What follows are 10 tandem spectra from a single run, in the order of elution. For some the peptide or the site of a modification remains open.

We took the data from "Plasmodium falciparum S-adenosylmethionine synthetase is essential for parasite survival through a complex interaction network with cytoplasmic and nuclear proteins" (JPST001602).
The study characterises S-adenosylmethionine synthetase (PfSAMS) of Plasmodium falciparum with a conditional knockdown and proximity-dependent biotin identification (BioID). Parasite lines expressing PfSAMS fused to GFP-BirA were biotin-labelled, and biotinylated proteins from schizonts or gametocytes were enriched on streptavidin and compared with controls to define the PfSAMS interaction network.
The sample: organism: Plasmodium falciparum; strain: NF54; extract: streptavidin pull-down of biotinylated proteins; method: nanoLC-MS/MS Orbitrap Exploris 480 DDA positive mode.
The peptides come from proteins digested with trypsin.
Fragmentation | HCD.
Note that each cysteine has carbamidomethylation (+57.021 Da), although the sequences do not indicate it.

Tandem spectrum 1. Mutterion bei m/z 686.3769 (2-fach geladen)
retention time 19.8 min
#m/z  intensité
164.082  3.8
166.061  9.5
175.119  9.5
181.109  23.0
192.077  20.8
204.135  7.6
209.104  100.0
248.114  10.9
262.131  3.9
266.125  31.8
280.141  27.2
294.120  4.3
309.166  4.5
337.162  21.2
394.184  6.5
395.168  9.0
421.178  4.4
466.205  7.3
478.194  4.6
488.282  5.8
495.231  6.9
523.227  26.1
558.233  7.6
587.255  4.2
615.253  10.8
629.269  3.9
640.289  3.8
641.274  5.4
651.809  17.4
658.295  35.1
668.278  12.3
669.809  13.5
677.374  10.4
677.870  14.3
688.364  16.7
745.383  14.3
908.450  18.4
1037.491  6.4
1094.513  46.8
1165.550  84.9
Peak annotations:
m/z 204.135: y2 +GK
m/z 677.374: p-H2O++
m/z 677.870: p-NH3++
Possible identities:
  QPELSKDVATVGK (toss-up, 60%)

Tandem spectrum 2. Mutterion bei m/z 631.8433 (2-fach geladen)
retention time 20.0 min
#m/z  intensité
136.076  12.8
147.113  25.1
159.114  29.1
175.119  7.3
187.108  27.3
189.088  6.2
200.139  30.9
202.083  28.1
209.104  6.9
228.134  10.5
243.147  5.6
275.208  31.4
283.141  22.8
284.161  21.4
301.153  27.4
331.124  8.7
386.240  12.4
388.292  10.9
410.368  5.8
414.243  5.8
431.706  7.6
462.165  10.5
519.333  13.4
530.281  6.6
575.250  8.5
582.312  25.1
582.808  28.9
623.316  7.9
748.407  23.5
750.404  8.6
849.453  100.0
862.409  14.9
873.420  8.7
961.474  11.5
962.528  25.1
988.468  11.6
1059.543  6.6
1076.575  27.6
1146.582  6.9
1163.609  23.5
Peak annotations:
m/z 147.113: y1 +K
m/z 275.208: y2 +K
m/z 388.292: y3 +I
m/z 519.333: y4 +M
m/z 748.407: y6 +ND
m/z 849.453: y7 +T
m/z 962.528: y8 +I
m/z 1076.575: y9 +N
m/z 1163.609: y10 +S
m/z 582.312: y10++
m/z 187.108: b2 +VS
m/z 301.153: b3 +N
m/z 414.243: b4 +I
m/z 988.468: b9
m/z 1059.543: y9-NH3
m/z 530.281: y9-NH3++
m/z 1146.582: y10-NH3
m/z 283.141: b3-H2O
m/z 159.114: a2
m/z 386.240: a4
m/z 200.139: int. NI-CO
m/z 202.083: int. SN
m/z 228.134: int. NI
m/z 331.124: int. TND
m/z 462.165: int. TNDM
Possible identities:
  VSNITNDMIKK (near certain, 99%)

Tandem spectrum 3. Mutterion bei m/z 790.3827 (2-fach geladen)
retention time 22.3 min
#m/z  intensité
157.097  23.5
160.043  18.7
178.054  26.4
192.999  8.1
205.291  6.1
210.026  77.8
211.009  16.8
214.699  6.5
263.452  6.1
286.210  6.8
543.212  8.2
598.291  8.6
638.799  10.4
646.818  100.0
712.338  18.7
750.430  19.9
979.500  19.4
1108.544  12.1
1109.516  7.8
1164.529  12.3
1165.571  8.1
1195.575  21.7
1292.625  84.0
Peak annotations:
m/z 750.430: y6
m/z 979.500: y8 +ND
m/z 1108.544: y9 +E
m/z 1195.575: y10 +S
m/z 598.291: y10++
m/z 1292.625: y11 +P
m/z 646.818: y11++
m/z 712.338: y12++ +M
m/z 157.097: b2 +GV
Possible identities:
  GVMPSENDFSNVRK (very likely, 90%)

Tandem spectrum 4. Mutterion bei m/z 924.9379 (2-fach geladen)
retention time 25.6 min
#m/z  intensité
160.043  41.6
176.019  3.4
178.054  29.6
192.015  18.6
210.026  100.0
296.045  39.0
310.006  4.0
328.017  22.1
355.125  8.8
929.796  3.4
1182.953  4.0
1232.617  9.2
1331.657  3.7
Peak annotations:
m/z 1232.617: y10
m/z 1331.657: y11 +V
m/z 355.125: b4
Possible identities:
  [Gln->pyro-Glu]-QGDAYVDDQSIEEIRK (toss-up, 60%)

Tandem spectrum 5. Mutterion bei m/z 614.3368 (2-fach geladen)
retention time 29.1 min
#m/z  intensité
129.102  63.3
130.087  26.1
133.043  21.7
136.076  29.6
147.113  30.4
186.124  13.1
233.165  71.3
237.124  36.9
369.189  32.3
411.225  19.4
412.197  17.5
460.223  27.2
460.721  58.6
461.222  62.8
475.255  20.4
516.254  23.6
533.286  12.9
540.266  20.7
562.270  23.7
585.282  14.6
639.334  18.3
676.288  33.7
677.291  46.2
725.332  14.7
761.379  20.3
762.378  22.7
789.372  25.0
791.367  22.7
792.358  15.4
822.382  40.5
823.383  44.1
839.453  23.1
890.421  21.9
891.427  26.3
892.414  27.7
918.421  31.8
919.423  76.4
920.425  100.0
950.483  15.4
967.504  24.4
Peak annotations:
m/z 147.113: y1 +K
m/z 411.225: y3 +TY
m/z 540.266: y4 +E
m/z 639.334: y5 +V
m/z 839.453: y7 +SI
m/z 967.504: y8 +Q
m/z 129.102: y1-H2O
m/z 130.087: y1-NH3
m/z 950.483: y8-NH3
m/z 475.255: y8-H2O++
m/z 233.165: a2
m/z 136.076: immonium Y
Possible identities:
  FIQSIVETYK (near certain, 99%)

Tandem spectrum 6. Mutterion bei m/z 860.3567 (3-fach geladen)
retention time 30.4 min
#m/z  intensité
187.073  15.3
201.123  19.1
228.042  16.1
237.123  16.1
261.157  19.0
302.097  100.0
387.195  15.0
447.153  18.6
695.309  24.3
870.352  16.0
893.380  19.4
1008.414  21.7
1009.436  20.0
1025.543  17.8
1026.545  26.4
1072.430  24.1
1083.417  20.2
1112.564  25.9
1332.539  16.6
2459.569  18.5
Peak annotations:
m/z 695.309: y5
m/z 1072.430: y8 +DFD
m/z 187.073: b2 +AD
m/z 302.097: b3 +D
m/z 1008.414: y8-CH4SO
Possible identities:
  ADDLTYFNDESHVDFDQMNM[Oxidation]R (long shot, 35%)
  ADDLTYFNDESHVDFDQM[Oxidation]NMR (long shot, 25%)
The doubt is over which residue is modified.

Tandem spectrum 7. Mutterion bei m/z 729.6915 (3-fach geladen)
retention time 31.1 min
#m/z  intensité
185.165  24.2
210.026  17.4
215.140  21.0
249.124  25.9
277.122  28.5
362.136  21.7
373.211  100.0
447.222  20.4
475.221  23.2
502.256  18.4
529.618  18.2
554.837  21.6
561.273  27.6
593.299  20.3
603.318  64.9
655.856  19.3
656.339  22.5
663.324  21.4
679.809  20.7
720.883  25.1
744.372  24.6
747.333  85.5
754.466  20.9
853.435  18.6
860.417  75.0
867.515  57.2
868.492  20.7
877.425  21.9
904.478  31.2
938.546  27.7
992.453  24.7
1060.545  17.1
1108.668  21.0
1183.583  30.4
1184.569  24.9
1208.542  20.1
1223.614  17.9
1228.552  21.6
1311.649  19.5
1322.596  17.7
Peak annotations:
m/z 373.211: y3 +PEK
m/z 561.273: y5 +GM
m/z 747.333: y7 +GE
m/z 860.417: y8 +L
m/z 904.478: y16++
m/z 1228.552: b10
m/z 362.136: b3-H2O
m/z 475.221: b4-H2O
Possible identities:
  ESYILESKDYVLGEGMPEK (very likely, 90%)

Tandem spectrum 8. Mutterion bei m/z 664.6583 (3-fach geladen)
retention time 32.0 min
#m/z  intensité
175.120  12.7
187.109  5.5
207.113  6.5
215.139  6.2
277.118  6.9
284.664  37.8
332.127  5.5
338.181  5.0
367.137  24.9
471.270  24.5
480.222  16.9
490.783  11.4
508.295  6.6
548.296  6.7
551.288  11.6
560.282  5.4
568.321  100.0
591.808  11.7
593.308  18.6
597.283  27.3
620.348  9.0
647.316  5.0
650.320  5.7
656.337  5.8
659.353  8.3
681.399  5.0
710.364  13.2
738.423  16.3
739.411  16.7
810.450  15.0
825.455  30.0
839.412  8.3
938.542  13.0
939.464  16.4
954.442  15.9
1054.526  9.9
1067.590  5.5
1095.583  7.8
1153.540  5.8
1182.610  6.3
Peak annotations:
m/z 175.120: y1 +R
m/z 338.181: y2 +Y
m/z 597.283: y4 +CV
m/z 710.364: y5 +I
m/z 839.412: y6 +E
m/z 954.442: y7 +D
m/z 620.348: b6
m/z 939.464: b9 +FGD
m/z 1153.540: b11 +VD
Possible identities:
  KIGASYFGDVDEICVYR (near certain, 99%)

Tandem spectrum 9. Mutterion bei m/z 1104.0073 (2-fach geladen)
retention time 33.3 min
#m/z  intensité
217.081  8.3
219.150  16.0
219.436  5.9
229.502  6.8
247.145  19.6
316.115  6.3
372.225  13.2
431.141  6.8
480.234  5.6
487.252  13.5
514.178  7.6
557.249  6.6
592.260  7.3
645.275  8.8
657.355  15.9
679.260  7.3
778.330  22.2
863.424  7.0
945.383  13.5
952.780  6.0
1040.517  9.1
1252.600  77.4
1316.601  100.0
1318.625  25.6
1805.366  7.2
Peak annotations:
m/z 372.225: y4
m/z 487.252: y5 +D
m/z 657.355: y7 +GL
m/z 1316.601: y12
m/z 247.145: b2 +FV
m/z 592.260: b5 +TDE
m/z 778.330: b7 +EG
m/z 1040.517: y10-CH4SO
m/z 1252.600: y12-CH4SO
m/z 219.150: a2
m/z 217.081: int. TD
m/z 316.115: int. EEG
m/z 431.141: int. DEEG
Possible identities:
  FVTDEEGIPDNWM[Oxidation]GLDAGPK (very likely, 90%)

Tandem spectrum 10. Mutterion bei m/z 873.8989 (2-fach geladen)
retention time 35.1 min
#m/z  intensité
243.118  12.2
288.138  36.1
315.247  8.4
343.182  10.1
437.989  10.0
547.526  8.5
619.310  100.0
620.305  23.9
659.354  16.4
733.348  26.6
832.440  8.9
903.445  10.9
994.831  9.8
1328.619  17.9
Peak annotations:
m/z 619.310: y5
m/z 733.348: y6 +N
m/z 903.445: y8 +AV
m/z 1328.619: y11 +FDY
m/z 288.138: b3 +GVM
Possible identities:
  GVMMFDYAVNPPDYK (very likely, 90%)